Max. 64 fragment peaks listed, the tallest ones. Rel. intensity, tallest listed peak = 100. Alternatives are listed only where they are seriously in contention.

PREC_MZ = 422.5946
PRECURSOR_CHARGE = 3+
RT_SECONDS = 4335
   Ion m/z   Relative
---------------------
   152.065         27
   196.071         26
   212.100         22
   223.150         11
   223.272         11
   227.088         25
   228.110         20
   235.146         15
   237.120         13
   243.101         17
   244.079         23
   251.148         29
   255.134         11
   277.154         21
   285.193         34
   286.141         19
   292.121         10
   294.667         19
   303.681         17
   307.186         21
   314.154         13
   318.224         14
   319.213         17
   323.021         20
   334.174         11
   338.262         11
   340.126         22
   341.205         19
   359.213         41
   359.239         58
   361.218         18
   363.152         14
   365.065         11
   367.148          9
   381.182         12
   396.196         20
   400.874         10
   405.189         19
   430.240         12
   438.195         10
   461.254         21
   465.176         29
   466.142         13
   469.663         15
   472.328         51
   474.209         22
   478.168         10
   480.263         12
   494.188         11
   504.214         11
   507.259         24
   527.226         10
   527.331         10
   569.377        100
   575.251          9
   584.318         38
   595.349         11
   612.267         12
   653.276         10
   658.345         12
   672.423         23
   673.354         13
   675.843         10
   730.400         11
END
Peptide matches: {"HIYLGLPIALR": "very high, 99%"}
PTMs: none | Chemical formula: C61H100N16O13 | Error: -2.8 ppm | Explained intensity: 26% | Protein: Solute carrier organic anion transporter family member 1A1 (Slco1a1, P46720) | Residues: 599-609 | Observed mass: 1264.762 Da | Order taken from the database: H1-I2, Y3-G5, A9-R11
Explained peaks: 251.148 = b2, 285.193 = y5(2+), 334.174 = YLG internal, 359.239 = y3, 472.328 = y4, 569.377 = y5, 584.318 = b5

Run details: Derived from Rattus norvegicus. Sample details: strain: Sprague-Dawley; material: liver tissue. Digestion of the proteins employed trypsin. Recorded on impact II.